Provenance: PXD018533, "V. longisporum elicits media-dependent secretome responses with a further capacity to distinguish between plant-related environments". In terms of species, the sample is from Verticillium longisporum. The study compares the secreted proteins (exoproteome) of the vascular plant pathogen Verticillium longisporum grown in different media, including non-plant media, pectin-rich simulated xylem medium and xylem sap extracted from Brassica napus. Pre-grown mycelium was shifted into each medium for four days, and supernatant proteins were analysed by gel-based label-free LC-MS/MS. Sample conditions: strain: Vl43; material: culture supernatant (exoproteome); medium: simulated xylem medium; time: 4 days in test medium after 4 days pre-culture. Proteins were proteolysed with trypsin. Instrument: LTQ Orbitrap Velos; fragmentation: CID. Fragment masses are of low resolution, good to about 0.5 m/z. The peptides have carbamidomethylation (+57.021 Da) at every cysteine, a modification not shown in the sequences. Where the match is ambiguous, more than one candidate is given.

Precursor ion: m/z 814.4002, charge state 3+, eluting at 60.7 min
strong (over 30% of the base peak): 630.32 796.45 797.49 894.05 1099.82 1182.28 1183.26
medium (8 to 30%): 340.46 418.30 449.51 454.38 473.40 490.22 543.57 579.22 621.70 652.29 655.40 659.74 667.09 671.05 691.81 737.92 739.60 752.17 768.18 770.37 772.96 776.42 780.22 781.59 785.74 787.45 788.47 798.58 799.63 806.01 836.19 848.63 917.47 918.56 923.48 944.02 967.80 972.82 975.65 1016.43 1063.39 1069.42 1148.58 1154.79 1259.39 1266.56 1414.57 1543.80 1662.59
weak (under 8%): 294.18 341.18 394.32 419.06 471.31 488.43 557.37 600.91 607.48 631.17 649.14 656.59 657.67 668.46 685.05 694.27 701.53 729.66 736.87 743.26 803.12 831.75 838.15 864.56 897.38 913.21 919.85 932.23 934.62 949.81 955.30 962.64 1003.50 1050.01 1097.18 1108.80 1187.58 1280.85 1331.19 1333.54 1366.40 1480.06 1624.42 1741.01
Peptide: SDYAAFIEN[+0.9840]GIPSGGLFTGAEVPK
How sure: 85%
Other possibilities: anything else (confidence 15%)
Modifications: deamidation on N9 | Molecular formula: C111H165N25O37 | Theoretical neutral mass: 2440.1798 Da | Error: -0.4 ppm | Bonds covered: 11 of 23 | Precursor neutral mass: 2440.179 Da | Order not fixed by the main ion series: S1-A5, N9-G10, P12-S13, G14-L16, F17-G19, A20-E21, P23-K24
Fragment ions:
ion	m/z
y13²⁺	630.32
b7	768.18
y16²⁺	772.96
b16-H2O²⁺	788.47
b16²⁺	797.49
y18²⁺	894.05
b8	897.38
b19²⁺	949.81
y19²⁺	967.80
b21²⁺	1050.01
b10	1069.42
b22²⁺	1099.82
b11	1182.28
b11 isotope	1183.26
y13	1259.39
b13	1366.40